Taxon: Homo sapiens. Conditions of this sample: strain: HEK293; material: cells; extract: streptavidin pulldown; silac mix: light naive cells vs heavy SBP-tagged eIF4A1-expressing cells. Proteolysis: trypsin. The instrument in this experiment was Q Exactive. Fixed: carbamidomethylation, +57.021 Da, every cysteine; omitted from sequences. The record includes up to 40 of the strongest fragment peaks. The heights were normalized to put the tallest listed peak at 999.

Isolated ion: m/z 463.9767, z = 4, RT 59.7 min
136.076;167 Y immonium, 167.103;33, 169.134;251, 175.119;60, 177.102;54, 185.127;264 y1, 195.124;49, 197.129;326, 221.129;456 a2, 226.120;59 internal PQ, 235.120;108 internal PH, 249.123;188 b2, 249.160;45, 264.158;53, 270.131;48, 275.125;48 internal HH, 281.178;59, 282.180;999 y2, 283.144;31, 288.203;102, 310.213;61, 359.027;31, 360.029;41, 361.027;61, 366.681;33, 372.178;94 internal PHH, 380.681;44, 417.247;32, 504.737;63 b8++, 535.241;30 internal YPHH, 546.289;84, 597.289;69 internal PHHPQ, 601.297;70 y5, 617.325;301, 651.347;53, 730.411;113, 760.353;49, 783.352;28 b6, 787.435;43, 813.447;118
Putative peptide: TFYPHHPQMLGFDPR[Label:13C(6)15N(4)] [more likely than not]